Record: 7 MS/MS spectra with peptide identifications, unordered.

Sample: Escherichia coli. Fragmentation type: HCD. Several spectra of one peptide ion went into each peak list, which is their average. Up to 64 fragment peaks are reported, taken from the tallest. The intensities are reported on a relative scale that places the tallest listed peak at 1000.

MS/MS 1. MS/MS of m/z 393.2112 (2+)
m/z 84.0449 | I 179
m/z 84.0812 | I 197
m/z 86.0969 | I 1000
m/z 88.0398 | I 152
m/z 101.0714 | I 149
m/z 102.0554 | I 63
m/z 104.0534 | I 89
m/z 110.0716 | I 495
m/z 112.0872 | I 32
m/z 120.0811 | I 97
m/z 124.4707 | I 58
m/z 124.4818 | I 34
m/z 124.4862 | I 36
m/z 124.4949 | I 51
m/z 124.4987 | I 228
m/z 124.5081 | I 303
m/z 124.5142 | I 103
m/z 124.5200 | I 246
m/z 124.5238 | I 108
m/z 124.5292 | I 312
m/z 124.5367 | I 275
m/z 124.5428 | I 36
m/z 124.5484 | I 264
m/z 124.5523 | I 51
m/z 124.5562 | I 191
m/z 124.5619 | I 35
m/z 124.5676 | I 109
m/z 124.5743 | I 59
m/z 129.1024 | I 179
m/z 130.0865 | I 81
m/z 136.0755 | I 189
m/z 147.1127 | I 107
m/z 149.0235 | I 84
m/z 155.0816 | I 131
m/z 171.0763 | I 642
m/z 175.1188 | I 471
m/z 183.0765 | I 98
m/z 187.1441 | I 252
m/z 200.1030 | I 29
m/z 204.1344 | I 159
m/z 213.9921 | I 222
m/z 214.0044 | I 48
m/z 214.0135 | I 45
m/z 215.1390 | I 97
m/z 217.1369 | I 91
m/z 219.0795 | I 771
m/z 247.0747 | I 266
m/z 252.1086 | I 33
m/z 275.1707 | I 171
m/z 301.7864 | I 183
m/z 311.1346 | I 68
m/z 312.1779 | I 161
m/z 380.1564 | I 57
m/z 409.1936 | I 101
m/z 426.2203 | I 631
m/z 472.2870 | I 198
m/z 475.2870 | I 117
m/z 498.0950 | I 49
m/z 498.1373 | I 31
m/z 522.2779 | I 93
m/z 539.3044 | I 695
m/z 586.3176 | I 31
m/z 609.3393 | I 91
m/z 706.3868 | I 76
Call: Q[-17.0265]AQSLAGK (very strong)
Bonds covered: 5 of 7
Residues the ladder does not order: Q1-A2, S4-L5
Identified fragments: a_1 at 84.0449 | immonium K-17 at 84.0812 | immonium L/I at 86.0969 | immonium Q at 101.0714 | y_1-18 at 129.1024 | y_1-17 at 130.0865 | y_1 at 147.1127 | a_2 at 155.0816 | b_2 at 183.0765 | y_2 at 204.1344 | y_3 at 275.1707 | b_3 at 311.1346 | b_4-18 at 380.1564 | y_5 at 475.2870 | y_6-17 at 586.3176

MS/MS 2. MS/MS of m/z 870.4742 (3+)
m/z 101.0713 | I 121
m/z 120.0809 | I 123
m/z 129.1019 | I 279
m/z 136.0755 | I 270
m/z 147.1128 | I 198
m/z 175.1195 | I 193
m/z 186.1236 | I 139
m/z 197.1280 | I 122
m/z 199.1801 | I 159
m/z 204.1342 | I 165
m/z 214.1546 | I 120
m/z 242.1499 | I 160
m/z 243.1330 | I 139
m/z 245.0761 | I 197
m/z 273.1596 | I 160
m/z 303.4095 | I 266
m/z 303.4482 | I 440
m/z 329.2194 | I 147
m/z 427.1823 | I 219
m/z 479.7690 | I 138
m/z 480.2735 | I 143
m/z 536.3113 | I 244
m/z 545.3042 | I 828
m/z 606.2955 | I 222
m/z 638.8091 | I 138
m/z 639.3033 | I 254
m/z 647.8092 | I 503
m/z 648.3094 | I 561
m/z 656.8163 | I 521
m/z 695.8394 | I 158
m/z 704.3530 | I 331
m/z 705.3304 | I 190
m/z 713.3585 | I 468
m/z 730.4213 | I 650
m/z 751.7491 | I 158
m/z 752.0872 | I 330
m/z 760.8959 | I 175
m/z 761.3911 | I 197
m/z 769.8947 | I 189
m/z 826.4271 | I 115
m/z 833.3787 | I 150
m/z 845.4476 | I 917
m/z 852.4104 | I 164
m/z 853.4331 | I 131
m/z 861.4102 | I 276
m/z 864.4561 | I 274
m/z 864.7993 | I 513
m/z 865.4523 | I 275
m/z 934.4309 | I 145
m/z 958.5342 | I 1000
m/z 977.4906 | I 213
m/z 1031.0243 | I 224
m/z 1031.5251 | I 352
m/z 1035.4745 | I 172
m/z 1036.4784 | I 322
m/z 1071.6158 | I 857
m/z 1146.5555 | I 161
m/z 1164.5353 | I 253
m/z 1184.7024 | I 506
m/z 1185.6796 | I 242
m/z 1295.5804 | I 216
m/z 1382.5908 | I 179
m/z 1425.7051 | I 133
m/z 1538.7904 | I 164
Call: QIDIRGMGPENTLILIDGKPVSSR (strong)
Bonds covered: 11 of 23
Residues the ladder does not order: Q1-I2, I4-N11, G18-K19, P20-S23
Identified fragments: a_1 at 101.0713 | y_1 at 175.1195 | internal-GK at 186.1236 | internal-PV at 197.1280 | a_2 at 214.1546 | b_2 at 242.1499 | y_5^2 at 273.1596 | y_9^2 at 479.7690 | y_9^2 iso1 at 480.2735 | y_10^2 at 536.3113 | y_5 at 545.3042 | b_11^2 at 606.2955 | b_12-18^2 at 647.8092 | b_12-17^2 at 648.3094 | b_12^2 at 656.8163 | b_13-18^2 at 704.3530 | b_13^2 at 713.3585 | y_7 at 730.4213 | y_21^3 at 751.7491 | y_21^3 iso1 at 752.0872 | b_14-18^2 at 760.8959 | b_14-17^2 at 761.3911 | b_14^2 at 769.8947 | y_8 at 845.4476 | b_8-18 at 853.4331 | prec-18^3 at 864.4561 | prec-17^3 at 864.7993 | y_9 at 958.5342 | y_10 at 1071.6158 | y_11 at 1184.7024 | b_13 at 1425.7051 | b_14 at 1538.7904

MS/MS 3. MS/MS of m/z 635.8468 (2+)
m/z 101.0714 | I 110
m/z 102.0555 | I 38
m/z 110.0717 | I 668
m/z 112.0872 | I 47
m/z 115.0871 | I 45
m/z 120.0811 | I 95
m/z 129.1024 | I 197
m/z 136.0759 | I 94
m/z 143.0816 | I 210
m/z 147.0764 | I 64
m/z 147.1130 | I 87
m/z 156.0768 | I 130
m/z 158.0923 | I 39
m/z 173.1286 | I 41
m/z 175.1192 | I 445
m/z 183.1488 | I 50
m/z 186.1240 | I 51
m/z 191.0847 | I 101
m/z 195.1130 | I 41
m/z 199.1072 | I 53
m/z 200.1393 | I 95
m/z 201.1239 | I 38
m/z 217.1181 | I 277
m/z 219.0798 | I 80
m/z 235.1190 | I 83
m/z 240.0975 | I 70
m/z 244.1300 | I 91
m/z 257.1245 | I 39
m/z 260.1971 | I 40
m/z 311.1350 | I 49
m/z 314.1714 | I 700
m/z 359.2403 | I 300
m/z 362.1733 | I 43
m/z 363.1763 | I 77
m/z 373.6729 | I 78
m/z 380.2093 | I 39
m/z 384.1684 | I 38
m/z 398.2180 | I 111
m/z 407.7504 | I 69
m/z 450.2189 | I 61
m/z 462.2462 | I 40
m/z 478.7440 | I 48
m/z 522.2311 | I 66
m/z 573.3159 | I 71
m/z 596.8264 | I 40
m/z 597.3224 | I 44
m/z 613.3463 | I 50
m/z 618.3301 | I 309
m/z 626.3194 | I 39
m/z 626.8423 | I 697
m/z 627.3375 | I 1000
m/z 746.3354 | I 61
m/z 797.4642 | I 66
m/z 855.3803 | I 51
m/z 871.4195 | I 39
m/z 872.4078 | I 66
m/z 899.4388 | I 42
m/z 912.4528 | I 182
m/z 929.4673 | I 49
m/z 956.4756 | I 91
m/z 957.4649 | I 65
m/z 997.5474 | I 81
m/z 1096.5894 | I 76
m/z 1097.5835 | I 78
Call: QQAEALRDALR (strong)
Bonds covered: 4 of 10
Residues the ladder does not order: A3-E4, A5-D8, A9-L10
Identified fragments: a_1 at 101.0714 | immonium E at 102.0555 | immonium R-17 at 112.0872 | y_1-17 at 158.0923 | y_1 at 175.1192 | b_2-17 at 240.0975 | b_2 at 257.1245 | b_3-17 at 311.1350 | internal-EAL at 314.1714 | y_3 at 359.2403 | y_7^2 at 407.7504 | y_5-17 at 613.3463 | prec-18^2 at 626.8423 | prec-17^2 at 627.3375 | y_7-17 at 797.4642 | b_8 at 912.4528 | y_9-17 at 997.5474

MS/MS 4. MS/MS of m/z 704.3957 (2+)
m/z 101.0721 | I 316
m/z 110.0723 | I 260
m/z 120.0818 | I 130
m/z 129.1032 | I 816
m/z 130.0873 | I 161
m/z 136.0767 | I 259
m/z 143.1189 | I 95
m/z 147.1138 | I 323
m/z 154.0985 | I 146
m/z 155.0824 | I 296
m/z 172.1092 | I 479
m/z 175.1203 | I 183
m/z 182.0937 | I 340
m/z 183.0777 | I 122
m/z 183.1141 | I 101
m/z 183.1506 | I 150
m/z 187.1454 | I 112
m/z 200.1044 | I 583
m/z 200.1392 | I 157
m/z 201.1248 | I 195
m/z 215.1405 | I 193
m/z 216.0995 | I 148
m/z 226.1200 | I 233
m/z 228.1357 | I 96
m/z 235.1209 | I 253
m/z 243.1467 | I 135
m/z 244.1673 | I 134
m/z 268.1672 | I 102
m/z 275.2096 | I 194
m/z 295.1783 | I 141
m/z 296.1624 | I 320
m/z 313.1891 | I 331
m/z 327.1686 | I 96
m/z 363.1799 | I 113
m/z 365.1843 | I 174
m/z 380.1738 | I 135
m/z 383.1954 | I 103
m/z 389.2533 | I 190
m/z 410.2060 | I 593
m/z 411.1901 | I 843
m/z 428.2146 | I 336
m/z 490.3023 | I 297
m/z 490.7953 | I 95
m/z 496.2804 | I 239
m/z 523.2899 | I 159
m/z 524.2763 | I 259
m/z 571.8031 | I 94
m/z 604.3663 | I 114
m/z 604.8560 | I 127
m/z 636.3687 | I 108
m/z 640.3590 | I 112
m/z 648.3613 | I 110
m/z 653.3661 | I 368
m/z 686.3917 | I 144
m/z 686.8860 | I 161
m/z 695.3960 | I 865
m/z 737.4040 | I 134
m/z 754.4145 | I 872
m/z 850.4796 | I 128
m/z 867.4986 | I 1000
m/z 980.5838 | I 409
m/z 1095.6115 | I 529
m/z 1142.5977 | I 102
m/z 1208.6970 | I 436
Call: QALDILTYTNKK (very strong)
Bonds covered: 10 of 11
Residues the ladder does not order: Q1-A2
Identified fragments: a_1 at 101.0721 | y_1-18 at 129.1032 | y_1-17 at 130.0873 | immonium Y at 136.0767 | y_1 at 147.1138 | a_2 at 172.1092 | b_2-18 at 182.0937 | b_2-17 at 183.0777 | internal-LT-28 at 187.1454 | b_2 at 200.1044 | internal-LT at 215.1405 | internal-TN at 216.0995 | internal-NK at 243.1467 | y_2 at 275.2096 | b_3-18 at 295.1783 | b_3-17 at 296.1624 | b_3 at 313.1891 | y_3 at 389.2533 | b_4-18 at 410.2060 | b_4-17 at 411.1901 | b_4 at 428.2146 | y_4 at 490.3023 | y_8^2 at 490.7953 | b_5-18 at 523.2899 | b_5-17 at 524.2763 | y_10^2 at 604.8560 | y_5 at 653.3661 | prec-18^2 at 695.3960 | y_6 at 754.4145 | y_7-17 at 850.4796 | y_7 at 867.4986 | y_8 at 980.5838 | y_9 at 1095.6115 | y_10 at 1208.6970

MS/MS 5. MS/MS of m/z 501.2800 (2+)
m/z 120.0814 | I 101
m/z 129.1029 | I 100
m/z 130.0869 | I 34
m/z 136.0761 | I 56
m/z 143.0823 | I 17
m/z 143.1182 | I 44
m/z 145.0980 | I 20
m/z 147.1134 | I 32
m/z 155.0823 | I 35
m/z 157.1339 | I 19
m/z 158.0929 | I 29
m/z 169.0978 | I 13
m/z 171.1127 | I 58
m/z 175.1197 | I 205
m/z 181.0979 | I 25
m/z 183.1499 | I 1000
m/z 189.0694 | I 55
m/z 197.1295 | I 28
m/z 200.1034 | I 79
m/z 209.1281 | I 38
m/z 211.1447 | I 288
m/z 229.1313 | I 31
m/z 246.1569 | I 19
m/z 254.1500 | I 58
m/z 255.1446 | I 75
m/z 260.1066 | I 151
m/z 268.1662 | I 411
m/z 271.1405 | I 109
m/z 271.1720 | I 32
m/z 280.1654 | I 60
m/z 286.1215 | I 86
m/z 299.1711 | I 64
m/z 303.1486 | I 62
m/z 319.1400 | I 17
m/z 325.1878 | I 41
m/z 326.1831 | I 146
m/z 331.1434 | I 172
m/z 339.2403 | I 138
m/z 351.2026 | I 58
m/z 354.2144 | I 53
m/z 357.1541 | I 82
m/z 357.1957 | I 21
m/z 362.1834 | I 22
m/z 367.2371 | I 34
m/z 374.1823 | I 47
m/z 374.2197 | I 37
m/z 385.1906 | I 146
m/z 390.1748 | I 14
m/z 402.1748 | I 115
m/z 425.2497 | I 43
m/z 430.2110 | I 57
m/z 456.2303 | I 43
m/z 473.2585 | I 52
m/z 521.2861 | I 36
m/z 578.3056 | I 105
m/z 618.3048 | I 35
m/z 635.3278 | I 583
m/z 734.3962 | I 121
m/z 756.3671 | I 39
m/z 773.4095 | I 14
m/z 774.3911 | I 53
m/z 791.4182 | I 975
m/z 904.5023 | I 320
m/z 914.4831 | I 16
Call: PLGVGGFGAAR (very strong)
Bonds covered: 9 of 10
Residues the ladder does not order: G8-A9
Identified fragments: immonium F at 120.0814 | internal-AA at 143.0823 | internal-LG-28 at 143.1182 | y_1-17 at 158.0929 | internal-LG at 171.1127 | y_1 at 175.1197 | a_2 at 183.1499 | internal-GAA at 200.1034 | b_2 at 211.1447 | y_2-17 at 229.1313 | y_2 at 246.1569 | b_3 at 268.1662 | internal-GVGG at 271.1405 | internal-GGFG at 319.1400 | a_4 at 339.2403 | b_4 at 367.2371 | y_4 at 374.2197 | y_5 at 521.2861 | y_6 at 578.3056 | y_7-17 at 618.3048 | y_7 at 635.3278 | y_8 at 734.3962 | y_9-17 at 774.3911 | y_9 at 791.4182 | y_10 at 904.5023

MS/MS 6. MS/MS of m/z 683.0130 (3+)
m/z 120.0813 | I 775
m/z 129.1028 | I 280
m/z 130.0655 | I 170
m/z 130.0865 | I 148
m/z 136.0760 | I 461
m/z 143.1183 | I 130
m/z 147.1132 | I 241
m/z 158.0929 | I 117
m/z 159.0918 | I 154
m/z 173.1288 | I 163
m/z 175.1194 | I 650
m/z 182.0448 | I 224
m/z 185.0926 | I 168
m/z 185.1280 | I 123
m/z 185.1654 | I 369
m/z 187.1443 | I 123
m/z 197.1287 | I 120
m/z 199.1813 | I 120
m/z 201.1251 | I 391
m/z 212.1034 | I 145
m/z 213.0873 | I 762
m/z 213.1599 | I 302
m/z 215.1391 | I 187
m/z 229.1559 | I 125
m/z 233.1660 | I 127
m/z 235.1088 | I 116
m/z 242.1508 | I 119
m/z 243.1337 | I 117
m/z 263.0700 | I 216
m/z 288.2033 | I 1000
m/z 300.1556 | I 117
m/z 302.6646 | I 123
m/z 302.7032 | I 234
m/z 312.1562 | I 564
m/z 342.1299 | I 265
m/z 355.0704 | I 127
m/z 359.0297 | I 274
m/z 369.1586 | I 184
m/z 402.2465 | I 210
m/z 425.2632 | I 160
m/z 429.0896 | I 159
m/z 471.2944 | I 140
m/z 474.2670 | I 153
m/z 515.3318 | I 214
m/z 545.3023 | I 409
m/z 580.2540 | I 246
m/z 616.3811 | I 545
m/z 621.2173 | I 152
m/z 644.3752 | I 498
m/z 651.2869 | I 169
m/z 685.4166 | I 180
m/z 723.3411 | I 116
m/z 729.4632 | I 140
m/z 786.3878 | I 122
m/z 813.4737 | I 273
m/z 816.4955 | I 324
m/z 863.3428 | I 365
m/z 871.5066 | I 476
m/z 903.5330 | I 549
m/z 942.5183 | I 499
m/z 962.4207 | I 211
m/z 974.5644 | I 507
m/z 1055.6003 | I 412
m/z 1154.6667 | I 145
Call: Q[-17.0265]WAGPGAAPEDIGGIVAADLR (strong)
Bonds covered: 9 of 20
Residues the ladder does not order: Q1-A3, G4-G6, A8-I12, G13-I15, A18-D19
Identified fragments: y_1-17 at 158.0929 | immonium W at 159.0918 | y_1 at 175.1194 | internal-GPG at 212.1034 | internal-VAA at 242.1508 | y_2 at 288.2033 | internal-ADL at 300.1556 | internal-PED at 342.1299 | b_3 at 369.1586 | y_4 at 474.2670 | y_5 at 545.3023 | b_6 at 580.2540 | y_6 at 644.3752 | b_7 at 651.2869 | y_9 at 871.5066

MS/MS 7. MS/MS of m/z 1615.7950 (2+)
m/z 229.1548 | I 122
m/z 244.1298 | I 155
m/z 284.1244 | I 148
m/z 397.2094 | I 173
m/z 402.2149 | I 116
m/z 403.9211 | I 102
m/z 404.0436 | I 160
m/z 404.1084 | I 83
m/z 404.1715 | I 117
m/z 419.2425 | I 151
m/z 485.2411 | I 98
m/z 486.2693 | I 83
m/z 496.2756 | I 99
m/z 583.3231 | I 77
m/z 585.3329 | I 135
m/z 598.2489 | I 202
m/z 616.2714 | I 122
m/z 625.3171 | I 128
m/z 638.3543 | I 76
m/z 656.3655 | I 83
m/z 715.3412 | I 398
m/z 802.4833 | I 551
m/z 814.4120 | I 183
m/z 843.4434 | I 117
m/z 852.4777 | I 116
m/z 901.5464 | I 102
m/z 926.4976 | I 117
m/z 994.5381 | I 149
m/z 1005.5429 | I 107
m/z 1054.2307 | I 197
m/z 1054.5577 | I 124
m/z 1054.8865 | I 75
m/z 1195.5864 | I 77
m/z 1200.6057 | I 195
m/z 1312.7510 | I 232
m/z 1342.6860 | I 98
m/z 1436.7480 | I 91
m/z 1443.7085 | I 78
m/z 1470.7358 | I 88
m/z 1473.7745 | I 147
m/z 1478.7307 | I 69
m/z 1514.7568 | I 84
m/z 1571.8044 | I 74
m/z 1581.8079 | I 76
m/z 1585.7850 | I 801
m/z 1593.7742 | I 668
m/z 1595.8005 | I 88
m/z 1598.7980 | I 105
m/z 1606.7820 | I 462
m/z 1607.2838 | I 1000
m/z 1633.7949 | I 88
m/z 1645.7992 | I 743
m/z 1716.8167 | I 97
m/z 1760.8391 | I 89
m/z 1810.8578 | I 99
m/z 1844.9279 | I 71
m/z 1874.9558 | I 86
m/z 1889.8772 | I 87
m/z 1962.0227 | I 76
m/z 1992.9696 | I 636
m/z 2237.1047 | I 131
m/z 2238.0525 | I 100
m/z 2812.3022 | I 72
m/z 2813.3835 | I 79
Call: Q[-17.0265]YPLIGQLSTTREDMATFSNPTYTLPFR (strong)
Bonds covered: 11 of 27
Residues the ladder does not order: Q1-Y2, P3-L4, I5-R12, S19-N20, P21-L25, P26-R28
Identified fragments: y_3-17 at 402.2149 | y_3 at 419.2425 | b_4 at 485.2411 | y_14-18^2 at 814.4120 | y_8 at 994.5381 | y_10 at 1195.5864 | y_11 at 1342.6860 | y_12 at 1443.7085 | b_13 at 1470.7358 | y_26^2 at 1478.7307 | y_13 at 1514.7568 | b_14 at 1585.7850 | prec-18^2 at 1606.7820 | prec-17^2 at 1607.2838 | y_14 at 1645.7992 | b_15 at 1716.8167 | y_15 at 1760.8391 | y_16 at 1889.8772 | b_20 at 2237.1047 | b_25 at 2812.3022